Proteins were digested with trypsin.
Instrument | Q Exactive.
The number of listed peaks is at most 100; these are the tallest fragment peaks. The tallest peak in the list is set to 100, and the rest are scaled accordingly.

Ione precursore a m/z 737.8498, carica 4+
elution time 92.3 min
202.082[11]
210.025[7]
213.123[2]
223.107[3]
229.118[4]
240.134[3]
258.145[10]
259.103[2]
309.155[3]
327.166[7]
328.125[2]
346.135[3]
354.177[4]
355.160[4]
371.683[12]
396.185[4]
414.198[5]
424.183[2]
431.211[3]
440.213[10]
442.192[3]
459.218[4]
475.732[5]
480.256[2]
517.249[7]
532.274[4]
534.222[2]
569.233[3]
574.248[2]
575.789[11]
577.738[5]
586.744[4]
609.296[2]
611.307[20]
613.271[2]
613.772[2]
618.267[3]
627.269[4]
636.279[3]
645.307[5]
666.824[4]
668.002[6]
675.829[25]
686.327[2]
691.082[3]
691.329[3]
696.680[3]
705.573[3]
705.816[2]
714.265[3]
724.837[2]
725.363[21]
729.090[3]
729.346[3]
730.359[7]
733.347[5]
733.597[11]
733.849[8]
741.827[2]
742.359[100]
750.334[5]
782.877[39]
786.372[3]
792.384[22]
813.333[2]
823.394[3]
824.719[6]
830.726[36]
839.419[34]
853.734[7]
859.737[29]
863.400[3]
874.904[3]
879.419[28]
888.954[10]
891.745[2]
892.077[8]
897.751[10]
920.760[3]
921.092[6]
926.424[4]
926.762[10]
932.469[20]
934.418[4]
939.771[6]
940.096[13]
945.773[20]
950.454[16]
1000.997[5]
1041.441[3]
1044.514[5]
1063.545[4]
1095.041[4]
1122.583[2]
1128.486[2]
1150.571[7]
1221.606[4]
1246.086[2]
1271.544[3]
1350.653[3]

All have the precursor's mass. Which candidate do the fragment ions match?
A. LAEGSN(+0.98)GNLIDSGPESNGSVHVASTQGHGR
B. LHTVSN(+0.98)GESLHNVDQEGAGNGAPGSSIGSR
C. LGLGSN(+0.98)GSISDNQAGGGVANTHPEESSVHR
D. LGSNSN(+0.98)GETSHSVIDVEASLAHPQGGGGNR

D

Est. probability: 95%
Assignments: 202.082: int SN, 229.118: int ID, 240.134: b3-H2O, 258.145: b3, 259.103: int GSN, 346.135: int GSNS, 354.177: b4-H2O, 355.160: b4-NH3, 371.683: y8²⁺, 440.213: y9²⁺, 442.192: b5-NH3, 459.218: b5, 475.732: y10²⁺, 517.249: y6, 532.274: y11²⁺, 534.222: b11-H2O²⁺, 574.248: b6, 575.789: y12²⁺, 577.738: b12-H2O²⁺, 586.744: b12²⁺, 611.307: y13²⁺, 627.269: b13-H2O²⁺, 636.279: b13²⁺, 645.307: y7, 666.824: y14-H2O²⁺, 675.829: y14²⁺, 696.680: y21³⁺, 725.363: y15²⁺, 730.359: y22³⁺, 733.347: prec-H2O⁴⁺, 733.597: prec-NH3⁴⁺, 733.849: prec-NH3⁴⁺ 13C, 741.827: b15-NH3²⁺, 742.359: y8, 750.334: b15²⁺, 782.877: y16²⁺, 792.384: y24³⁺, 830.726: y25³⁺, 839.419: y17²⁺, 859.737: y26³⁺, 879.419: y9, 888.954: y18²⁺, 897.751: y27³⁺, 926.762: y28³⁺, 932.469: y19²⁺, 934.418: b19-H2O²⁺, 945.773: y29³⁺, 950.454: y10, 1000.997: y20²⁺, 1044.514: y21²⁺, 1063.545: y11, 1095.041: y22²⁺, 1150.571: y12, 1221.606: y13, 1271.544: b13, 1350.653: y14